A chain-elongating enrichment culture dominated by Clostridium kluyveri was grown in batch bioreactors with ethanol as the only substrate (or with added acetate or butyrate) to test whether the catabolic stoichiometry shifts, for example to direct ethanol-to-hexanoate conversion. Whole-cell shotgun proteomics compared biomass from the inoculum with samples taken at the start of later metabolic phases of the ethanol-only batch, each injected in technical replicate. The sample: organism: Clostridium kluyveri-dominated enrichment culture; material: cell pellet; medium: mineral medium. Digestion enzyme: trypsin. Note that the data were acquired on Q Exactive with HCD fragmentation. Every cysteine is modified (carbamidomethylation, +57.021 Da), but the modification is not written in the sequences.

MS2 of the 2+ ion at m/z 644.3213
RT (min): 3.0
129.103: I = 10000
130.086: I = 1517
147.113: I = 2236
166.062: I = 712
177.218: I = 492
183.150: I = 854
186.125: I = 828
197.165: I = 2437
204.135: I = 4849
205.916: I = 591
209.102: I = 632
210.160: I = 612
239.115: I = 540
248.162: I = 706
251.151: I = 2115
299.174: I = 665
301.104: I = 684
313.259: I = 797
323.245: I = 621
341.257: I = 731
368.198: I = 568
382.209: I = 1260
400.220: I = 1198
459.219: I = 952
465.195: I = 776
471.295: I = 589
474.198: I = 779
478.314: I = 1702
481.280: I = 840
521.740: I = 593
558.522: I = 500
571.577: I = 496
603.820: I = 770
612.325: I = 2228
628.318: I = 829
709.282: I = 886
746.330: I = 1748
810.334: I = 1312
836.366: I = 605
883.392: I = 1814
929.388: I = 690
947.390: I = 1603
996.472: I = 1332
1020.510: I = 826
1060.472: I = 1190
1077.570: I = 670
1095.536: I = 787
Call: KVLHTGEM(+15.99)GDGK
Confidence: very strong, 99%
Monoisotopic mass: 1286.6289 Da | Explained intensity: 68% | Backbone bonds with an ion: 6 of 11 | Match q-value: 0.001 | Precursor neutral mass: 1286.628 Da | Order not shown by the fragments: K1-V2, G6-D10
Fragment annotation: {"y1-H2O+": 129.103, "y1-NH3+": 130.086, "y1+": 147.113, "y2-H2O+": 186.125, "y2+": 204.135, "b2-H2O+": 210.160, "a3+": 313.259, "b3-H2O+": 323.245, "b3+": 341.257, "y5-CH4SO+": 459.219, "y9-H2O++": 465.195, "y9++": 474.198, "b4+": 478.314, "y10-H2O++": 521.740, "p-CH4SO++": 612.325, "y7+": 709.282, "y8-CH4SO+": 746.330, "y8+": 810.334, "y9-CH4SO+": 883.392, "y9-H2O+": 929.388, "y9+": 947.390, "y10-CH4SO+": 996.472, "b10-CH4SO+": 1020.510, "y10+": 1060.472}